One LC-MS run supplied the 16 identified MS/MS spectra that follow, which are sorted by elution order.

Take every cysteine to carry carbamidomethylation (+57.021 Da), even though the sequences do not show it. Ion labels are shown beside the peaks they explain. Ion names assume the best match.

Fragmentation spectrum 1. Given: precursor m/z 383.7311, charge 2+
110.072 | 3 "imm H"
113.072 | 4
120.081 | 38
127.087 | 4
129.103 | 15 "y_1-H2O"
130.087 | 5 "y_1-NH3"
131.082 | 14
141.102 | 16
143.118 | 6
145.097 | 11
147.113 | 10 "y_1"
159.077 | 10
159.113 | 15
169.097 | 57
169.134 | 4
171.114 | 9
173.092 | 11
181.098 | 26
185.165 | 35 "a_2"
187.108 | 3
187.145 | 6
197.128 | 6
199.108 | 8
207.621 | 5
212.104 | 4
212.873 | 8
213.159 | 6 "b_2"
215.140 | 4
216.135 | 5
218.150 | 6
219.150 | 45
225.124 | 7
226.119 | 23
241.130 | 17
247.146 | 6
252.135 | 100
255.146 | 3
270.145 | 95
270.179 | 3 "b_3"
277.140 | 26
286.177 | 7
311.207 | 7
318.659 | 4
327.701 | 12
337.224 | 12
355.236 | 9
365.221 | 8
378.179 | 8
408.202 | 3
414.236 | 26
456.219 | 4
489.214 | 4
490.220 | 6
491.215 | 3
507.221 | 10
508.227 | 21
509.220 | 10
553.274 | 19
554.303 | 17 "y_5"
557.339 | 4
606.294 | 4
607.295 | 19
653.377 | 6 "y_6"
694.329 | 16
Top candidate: IVGHNVK, 0.90

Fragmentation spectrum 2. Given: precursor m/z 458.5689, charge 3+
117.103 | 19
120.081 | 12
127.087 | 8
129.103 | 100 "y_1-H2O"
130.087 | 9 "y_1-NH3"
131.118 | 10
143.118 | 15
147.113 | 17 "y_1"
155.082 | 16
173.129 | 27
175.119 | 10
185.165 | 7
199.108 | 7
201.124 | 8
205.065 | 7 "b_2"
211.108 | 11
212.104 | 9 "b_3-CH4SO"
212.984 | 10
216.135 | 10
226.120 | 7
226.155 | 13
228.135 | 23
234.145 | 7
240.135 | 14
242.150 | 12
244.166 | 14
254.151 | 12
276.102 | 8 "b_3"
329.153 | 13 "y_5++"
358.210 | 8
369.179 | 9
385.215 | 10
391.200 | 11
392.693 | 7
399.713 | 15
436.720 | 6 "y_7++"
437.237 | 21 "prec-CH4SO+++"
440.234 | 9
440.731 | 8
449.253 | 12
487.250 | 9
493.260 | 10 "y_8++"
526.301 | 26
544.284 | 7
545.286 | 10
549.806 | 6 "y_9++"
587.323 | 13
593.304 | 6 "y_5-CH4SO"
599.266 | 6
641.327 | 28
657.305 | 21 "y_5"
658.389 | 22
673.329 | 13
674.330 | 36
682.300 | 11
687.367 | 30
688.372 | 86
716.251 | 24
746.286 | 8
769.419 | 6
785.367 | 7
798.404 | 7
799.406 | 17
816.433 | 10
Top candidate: M[+15.9949]GALISKPHM[+15.9949]EK, 0.90

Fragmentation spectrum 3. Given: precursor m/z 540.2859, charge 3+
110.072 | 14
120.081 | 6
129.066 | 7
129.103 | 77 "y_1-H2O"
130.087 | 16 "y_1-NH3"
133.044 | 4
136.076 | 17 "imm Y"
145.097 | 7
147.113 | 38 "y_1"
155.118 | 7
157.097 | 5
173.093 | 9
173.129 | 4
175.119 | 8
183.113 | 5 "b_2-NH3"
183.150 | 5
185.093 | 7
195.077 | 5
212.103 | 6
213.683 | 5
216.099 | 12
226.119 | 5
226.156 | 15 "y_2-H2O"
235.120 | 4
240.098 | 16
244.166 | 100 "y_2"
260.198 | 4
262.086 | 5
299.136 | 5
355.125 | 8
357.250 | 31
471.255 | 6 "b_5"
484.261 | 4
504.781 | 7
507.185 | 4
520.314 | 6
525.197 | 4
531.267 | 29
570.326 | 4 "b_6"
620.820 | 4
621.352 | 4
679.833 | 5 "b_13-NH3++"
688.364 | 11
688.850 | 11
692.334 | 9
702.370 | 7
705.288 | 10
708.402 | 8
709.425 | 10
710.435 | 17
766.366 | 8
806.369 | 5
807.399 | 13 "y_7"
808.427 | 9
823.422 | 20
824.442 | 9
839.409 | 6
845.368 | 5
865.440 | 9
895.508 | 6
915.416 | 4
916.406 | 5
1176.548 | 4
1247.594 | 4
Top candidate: KAAAEVNKDYGLDPK, 0.90

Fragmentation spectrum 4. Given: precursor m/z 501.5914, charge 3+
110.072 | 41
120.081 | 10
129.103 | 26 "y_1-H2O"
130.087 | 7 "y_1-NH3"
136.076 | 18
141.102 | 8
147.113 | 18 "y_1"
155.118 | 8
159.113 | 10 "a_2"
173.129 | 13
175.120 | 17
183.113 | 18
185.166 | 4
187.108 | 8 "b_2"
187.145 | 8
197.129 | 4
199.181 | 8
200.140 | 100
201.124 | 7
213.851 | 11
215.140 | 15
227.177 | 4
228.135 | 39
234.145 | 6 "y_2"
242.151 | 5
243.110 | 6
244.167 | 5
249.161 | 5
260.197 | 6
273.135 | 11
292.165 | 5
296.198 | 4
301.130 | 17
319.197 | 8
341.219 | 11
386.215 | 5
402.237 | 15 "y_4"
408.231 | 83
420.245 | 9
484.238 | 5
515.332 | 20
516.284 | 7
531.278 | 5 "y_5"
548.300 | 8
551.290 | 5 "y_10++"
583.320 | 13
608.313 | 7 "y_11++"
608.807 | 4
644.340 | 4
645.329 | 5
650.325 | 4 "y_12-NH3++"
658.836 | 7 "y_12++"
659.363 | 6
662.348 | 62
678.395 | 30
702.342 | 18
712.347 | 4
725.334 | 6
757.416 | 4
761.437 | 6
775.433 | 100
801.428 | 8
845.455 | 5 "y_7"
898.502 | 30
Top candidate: VSTNAGQWKEPASK, 0.90

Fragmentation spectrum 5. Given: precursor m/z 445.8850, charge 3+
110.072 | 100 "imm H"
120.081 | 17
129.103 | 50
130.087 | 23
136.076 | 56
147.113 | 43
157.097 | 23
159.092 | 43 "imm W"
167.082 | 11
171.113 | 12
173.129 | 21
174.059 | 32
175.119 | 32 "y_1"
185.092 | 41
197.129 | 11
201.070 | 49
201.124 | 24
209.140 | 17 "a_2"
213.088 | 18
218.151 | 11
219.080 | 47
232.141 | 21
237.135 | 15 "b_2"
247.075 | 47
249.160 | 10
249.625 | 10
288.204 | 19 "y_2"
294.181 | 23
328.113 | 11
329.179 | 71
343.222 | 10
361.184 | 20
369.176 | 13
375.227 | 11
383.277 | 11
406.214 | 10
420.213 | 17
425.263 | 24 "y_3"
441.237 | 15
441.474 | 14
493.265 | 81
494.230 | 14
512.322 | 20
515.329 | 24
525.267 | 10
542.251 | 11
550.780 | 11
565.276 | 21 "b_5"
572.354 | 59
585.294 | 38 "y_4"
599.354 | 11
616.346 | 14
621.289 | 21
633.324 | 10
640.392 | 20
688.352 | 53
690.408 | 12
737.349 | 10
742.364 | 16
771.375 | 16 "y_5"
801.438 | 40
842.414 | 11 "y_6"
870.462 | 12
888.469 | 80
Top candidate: HVQEAWCHIR, 0.99
Likely also present: RLIESPDYQSK, charge 3, m/z 445.90; its peaks: y_1 at 147.113, b_3 at 383.277, b_4 at 512.322, y_4 at 525.267, b_5 at 599.354, y_6 at 737.349

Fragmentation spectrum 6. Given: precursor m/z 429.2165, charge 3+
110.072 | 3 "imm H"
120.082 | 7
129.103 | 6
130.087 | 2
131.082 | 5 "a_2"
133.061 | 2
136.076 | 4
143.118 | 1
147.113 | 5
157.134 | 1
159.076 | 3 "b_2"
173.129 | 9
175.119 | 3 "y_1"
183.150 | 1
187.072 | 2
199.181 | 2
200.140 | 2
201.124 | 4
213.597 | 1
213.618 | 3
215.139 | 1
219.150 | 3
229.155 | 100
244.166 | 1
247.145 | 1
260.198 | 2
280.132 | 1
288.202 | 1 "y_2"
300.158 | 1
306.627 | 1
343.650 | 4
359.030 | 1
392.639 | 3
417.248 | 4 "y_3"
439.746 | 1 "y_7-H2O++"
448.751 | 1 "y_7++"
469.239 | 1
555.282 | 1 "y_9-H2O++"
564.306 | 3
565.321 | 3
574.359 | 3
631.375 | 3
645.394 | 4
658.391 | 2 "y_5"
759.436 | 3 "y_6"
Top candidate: SAACHTLQELR, 0.90

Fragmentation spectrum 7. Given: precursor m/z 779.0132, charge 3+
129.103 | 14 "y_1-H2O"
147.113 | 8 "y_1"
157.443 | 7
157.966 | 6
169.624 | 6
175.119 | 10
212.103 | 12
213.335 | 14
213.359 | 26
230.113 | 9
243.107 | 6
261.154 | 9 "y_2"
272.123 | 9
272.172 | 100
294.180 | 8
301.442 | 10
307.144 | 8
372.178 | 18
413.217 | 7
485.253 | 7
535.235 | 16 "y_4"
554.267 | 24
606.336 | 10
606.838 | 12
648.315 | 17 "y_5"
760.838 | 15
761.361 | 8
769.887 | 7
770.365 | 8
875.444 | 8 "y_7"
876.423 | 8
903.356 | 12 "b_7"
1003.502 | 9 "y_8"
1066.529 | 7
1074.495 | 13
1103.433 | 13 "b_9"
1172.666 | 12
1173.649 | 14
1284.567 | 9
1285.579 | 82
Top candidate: ETEHNYEAETQQNIICNNK, 0.90

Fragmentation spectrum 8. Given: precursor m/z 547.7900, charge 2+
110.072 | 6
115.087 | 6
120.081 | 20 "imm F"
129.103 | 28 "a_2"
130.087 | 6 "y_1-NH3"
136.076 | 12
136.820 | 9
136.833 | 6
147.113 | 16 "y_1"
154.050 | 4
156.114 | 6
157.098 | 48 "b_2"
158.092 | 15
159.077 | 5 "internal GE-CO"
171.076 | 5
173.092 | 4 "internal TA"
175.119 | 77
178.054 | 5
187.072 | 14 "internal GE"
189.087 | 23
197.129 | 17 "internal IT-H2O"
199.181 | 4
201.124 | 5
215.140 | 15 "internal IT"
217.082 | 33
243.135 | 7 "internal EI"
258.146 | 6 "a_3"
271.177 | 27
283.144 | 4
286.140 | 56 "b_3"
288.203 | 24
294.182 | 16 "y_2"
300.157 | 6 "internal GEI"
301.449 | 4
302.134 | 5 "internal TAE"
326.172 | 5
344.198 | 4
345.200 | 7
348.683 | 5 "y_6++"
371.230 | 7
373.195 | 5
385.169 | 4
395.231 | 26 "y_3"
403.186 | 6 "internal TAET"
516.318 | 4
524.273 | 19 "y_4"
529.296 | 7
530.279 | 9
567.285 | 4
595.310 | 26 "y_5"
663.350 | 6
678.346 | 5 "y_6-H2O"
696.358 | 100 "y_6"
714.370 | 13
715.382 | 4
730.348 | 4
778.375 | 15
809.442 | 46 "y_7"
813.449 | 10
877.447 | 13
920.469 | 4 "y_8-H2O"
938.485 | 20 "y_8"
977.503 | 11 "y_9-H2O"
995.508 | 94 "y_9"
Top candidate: VGEITAETFK, 0.99

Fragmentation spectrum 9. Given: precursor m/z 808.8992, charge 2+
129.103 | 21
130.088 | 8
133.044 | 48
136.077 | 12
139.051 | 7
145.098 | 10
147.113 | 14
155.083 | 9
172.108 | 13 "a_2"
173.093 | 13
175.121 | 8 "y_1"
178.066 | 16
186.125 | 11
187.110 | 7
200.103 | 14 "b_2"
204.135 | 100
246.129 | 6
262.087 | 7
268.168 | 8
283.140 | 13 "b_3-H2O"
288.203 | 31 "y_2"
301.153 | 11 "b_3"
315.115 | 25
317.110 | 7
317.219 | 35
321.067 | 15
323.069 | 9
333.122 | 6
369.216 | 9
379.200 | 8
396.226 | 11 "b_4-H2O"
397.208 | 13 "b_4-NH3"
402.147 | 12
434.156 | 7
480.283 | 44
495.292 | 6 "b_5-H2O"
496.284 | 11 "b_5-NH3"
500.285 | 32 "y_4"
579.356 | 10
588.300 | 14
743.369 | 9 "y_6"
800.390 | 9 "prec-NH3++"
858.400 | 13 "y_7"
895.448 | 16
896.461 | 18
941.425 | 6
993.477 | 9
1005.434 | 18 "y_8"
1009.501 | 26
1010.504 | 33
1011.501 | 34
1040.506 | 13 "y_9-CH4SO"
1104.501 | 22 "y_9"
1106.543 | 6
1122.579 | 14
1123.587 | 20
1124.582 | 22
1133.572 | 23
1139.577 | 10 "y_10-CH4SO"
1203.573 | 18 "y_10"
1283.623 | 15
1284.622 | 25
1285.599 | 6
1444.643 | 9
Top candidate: QATIVVM[+15.9949]DQDPDIR, 0.99
Likely also present: ATCCLNSNDVYIGK, charge 2, m/z 807.87; its peaks: y_1 at 147.113, b_2 at 173.093, y_2 at 204.135, y_3 at 317.219, b_3 at 333.122, y_4 at 480.283, y_5 at 579.356, y_9 at 1009.501, y_10 at 1122.579

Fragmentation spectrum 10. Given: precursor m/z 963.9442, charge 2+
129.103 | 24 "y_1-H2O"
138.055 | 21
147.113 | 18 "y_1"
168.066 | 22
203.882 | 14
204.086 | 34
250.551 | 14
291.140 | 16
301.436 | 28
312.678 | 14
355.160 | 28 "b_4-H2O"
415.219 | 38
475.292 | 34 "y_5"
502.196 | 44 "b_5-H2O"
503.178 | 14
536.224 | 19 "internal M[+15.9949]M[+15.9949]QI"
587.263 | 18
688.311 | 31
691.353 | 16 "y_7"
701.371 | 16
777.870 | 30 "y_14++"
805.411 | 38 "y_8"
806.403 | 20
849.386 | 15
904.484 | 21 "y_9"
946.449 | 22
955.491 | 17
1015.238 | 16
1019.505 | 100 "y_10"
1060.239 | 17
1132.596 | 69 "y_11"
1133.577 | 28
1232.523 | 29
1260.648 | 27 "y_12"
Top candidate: EGSVM[+15.9949]M[+15.9949]QIDVNTDTGGLK, 0.99

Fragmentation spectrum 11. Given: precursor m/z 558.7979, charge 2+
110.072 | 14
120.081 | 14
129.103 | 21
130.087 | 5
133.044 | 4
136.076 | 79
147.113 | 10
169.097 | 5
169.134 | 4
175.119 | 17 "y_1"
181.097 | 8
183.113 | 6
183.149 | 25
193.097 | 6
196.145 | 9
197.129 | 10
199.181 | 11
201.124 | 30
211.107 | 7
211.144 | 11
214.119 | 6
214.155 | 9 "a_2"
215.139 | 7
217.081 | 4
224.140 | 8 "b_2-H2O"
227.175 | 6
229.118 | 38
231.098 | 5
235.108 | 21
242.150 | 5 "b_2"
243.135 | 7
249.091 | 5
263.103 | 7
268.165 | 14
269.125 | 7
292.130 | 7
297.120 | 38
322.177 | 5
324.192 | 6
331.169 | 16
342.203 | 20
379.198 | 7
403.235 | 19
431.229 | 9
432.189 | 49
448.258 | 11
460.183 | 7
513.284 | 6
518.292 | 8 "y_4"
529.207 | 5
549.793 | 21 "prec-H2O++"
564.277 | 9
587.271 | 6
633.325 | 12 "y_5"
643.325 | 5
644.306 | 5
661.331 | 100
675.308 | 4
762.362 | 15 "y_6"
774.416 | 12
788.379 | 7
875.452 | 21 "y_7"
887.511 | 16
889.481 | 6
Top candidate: QLLEDELTR, 0.85

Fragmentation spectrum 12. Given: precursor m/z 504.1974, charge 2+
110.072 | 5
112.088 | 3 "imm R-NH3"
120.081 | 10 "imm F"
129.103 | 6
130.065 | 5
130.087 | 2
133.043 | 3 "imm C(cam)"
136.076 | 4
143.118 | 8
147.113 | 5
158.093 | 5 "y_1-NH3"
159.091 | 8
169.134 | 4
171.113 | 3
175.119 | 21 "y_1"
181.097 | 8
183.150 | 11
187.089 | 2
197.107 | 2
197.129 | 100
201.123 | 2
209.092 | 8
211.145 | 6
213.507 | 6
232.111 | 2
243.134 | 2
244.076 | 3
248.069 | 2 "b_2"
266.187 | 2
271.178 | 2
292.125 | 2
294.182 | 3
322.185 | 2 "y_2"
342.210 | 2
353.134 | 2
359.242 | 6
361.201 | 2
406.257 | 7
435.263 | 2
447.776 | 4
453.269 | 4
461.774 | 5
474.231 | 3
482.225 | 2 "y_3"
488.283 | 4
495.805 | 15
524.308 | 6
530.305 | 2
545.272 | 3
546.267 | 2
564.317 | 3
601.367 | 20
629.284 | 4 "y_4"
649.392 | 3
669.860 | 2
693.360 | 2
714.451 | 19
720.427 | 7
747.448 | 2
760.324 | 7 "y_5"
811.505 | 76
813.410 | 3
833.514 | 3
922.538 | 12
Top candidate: SCMFCFR, 0.90

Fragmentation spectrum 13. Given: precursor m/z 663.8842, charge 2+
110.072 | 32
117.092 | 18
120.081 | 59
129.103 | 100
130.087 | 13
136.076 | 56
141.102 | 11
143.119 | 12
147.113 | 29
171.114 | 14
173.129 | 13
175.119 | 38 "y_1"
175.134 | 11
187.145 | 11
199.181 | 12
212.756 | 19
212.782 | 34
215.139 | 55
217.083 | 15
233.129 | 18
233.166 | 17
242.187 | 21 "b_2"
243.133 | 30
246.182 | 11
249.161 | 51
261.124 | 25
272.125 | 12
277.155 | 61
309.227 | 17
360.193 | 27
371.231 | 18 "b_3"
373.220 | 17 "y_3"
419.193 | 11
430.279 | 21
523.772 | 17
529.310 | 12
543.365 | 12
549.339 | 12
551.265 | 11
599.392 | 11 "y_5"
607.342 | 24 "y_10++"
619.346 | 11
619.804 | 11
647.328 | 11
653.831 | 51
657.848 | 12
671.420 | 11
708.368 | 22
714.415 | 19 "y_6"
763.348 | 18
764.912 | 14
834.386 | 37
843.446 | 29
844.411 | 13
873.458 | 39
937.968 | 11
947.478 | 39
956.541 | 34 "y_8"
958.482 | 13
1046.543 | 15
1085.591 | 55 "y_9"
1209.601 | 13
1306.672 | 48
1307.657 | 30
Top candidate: LKELEDLLPTR, 0.99

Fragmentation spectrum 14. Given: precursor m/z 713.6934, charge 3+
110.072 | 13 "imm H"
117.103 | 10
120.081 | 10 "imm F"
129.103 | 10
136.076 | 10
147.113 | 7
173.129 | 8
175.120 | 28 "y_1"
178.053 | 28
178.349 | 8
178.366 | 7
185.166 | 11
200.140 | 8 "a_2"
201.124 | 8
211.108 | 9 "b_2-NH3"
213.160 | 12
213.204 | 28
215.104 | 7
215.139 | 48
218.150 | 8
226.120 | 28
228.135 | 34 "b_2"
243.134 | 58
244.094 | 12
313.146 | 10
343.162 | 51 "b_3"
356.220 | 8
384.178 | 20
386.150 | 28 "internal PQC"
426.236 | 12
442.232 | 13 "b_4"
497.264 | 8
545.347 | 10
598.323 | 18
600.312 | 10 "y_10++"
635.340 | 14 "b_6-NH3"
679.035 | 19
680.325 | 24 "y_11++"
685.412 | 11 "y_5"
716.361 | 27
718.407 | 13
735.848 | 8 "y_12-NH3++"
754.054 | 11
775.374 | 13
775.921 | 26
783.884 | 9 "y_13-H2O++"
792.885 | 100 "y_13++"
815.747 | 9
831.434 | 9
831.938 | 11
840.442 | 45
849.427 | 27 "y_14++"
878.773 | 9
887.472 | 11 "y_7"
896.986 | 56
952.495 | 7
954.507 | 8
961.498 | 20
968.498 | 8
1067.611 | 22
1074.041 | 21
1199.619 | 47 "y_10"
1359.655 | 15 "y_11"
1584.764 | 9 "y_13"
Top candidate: VQDVLPQCPSQSDHFLLR, 0.99

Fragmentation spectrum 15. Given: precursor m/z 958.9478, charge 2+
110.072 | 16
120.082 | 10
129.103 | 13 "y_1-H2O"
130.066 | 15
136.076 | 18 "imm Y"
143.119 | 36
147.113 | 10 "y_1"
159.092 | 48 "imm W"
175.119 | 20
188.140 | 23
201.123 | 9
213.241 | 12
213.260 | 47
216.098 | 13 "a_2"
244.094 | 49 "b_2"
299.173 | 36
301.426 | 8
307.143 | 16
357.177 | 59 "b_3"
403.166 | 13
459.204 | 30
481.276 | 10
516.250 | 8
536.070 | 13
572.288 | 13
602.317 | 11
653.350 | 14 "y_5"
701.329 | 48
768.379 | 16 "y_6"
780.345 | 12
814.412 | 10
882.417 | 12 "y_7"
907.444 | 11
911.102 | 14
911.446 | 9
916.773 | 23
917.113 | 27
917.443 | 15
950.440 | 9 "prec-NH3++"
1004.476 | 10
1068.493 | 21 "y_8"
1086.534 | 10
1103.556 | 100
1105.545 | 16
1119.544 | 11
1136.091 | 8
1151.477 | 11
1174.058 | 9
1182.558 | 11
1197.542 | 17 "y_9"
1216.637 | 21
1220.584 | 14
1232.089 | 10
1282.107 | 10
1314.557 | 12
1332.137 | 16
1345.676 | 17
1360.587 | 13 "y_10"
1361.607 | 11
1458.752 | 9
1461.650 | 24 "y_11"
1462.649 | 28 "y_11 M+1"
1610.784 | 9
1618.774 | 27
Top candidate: NELVTYEWNDETLYK, 0.99

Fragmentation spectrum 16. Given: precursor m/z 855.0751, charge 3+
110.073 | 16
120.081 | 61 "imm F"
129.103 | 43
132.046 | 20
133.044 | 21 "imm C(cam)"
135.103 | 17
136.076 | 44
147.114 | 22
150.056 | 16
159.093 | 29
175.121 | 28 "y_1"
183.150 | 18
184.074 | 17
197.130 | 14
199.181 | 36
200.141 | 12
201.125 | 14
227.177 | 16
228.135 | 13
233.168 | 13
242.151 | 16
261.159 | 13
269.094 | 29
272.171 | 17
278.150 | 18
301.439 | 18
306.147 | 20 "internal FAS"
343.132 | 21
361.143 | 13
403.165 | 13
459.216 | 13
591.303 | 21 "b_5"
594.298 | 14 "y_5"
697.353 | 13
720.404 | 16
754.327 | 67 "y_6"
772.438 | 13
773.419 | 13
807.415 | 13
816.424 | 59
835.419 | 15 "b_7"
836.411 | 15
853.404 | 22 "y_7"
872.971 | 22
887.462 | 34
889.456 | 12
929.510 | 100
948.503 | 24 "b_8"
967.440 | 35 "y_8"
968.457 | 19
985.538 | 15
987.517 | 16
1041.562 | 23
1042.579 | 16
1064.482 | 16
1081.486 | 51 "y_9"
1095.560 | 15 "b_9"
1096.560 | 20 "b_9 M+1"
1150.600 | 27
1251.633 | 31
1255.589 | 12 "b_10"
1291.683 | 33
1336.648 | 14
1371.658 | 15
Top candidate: KFSPMPFLFCNINNVCNFASR, 0.99

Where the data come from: Species: Danio rerio. GI tract homogenized in 1% SDS with sonication; proteins run ~2 cm into 12% SDS-PAGE, in-gel reduction, alkylation and trypsin digestion; peptides extracted with formic acid/acetonitrile; label-free LC-MS/MS on Q Exactive HF. Sample conditions: material: gastrointestinal tract. Digest: trypsin. The fragmentation method was HCD, and the measurements were made on Q Exactive HF.